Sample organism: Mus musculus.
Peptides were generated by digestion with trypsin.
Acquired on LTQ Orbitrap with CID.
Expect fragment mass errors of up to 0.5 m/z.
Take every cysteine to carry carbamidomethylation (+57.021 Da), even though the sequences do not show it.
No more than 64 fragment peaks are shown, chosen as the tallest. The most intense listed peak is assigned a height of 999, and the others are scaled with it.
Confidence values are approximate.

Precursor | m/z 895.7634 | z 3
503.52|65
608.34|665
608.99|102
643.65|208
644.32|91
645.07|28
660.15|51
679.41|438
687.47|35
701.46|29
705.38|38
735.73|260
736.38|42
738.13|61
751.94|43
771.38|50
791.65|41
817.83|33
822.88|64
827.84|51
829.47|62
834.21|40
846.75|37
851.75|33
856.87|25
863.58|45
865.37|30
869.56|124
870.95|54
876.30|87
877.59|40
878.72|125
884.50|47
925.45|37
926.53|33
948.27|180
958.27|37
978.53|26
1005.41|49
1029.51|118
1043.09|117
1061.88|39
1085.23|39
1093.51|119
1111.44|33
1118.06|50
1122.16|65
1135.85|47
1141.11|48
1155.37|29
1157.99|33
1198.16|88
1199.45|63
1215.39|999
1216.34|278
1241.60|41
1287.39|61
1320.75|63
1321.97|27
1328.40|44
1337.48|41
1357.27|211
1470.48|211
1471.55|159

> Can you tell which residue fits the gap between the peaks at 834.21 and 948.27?
The spacing comes out at 114.06. That corresponds to asparagine (N), residue mass 114.04.

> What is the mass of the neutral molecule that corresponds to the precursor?
2684.268 Da, found by subtracting 1.00728 from the m/z and multiplying the difference by 3.

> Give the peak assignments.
{"y8": 834.21, "y9 +N": 948.27, "y13": 1328.40, "y25^2+": 1287.39, "b9": 958.27, "b12^2+ +KEA": 643.65, "b13^2+ +A": 679.41, "b17^2+": 869.56, "b23^2+": 1198.16, "b24^2+ +S": 1241.60, "b11^2+ or y12^2+": 608.34, "y15^2+ or b14^2+": 735.73, "y12 or b11": 1215.39, "b14 or y15": 1470.48}

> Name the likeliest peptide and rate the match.
1. (pyro)-QLTESSEEAKEAAIPGLNEDEVASGK (almost certain, 99%)

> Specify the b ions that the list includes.
b9, b12, b13, b17, b23 and b24.

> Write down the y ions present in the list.
y8, y9, y13 and y25.